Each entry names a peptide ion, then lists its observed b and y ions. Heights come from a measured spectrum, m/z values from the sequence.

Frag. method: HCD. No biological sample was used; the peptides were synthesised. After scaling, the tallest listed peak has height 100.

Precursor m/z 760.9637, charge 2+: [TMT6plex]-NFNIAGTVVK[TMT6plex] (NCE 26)
376.276	100	y1
475.344	50	y2
605.324	50	b3
718.409	100	b4
732.482	100	y5
789.446	50	b5
803.519	100	y6
1145.652	50	b9

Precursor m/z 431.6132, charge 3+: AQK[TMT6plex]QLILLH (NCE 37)
156.077	100	y1
269.161	8	y2
343.213	50	b4++
382.245	2	y3
399.755	43	b5++
456.297	54	b6++
512.839	12	b7++
685.419	23	b4
798.503	35	b5
911.588	34	b6
1024.672	6	b7

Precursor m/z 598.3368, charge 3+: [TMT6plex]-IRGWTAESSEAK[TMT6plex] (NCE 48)
250.181	19	b2++
278.692	11	b3++
343.254	30	b1
371.732	7	b4++
376.276	90	y1
422.256	22	b5++
447.313	100	y2
457.774	15	b6++
499.355	10	b2
522.295	32	b7++
556.377	7	b3
565.811	13	b8++
576.355	22	y3
609.327	7	b9++
663.387	21	y4
673.849	4	b10++
742.456	4	b4
750.419	21	y5
843.504	10	b5
879.462	10	y6
914.541	5	b6
950.499	4	y7
1043.583	5	b7

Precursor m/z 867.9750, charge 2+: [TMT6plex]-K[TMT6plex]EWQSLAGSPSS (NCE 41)
106.050	5	y1
193.082	28	y2
290.135	100	y3
377.167	8	y4
587.428	52	b1
615.866	39	b6++
651.385	23	b7++
679.895	12	b8++
716.471	52	b2
902.550	25	b3
1030.609	33	b4
1117.641	22	b5
1230.725	9	b6
1301.762	3	b7

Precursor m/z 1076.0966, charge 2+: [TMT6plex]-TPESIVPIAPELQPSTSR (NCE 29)
175.119	4	y1
262.151	1	y2
331.218	66	b1
363.199	1	y3
547.283	12	y5
557.313	13	b3
644.345	18	b4
675.342	3	y6
757.429	39	b5
788.426	13	y7
856.498	70	b6
910.991	3	y17++
953.551	2	b7
1014.521	23	y9
1066.635	10	b8
1085.559	13	y10
1137.672	15	b9
1198.643	4	y11
1295.695	100	y12
1363.767	3	b11
1394.764	23	y13
1476.851	2	b12
1507.848	4	y14
1594.880	9	y15
1604.910	4	b13
1723.922	1	y16
1820.975	32	y17

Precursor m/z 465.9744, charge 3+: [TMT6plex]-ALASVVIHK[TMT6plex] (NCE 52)
257.171	24	y2++
301.207	50	b1
376.276	89	y1
414.291	62	b2
485.328	82	b3
513.335	32	y2
572.361	100	b4
626.419	6	y3
671.429	13	b5
770.497	3	b6

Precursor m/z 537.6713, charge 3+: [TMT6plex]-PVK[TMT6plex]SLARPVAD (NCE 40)
134.045	21	y1
205.082	23	y2
392.278	36	b3++
401.203	26	y4
426.291	19	b2
435.794	62	b4++
492.336	100	b5++
527.855	70	b6++
557.304	9	y5
593.361	34	y9++
605.905	11	b7++
628.341	17	y6
642.896	15	y10++
703.966	6	b9++
741.425	19	y7
828.457	38	y8
1185.715	6	y9

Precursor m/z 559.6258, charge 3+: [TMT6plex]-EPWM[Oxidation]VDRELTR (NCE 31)
175.119	50	y1
337.701	100	y5++
359.213	50	b1
389.251	19	y3
444.749	6	y7++
456.266	12	b2
518.293	19	y4
642.345	31	b3
644.813	19	b8++
659.832	31	y10++
701.355	19	b9++
751.879	31	b10++
789.380	6	b4
1003.476	19	b6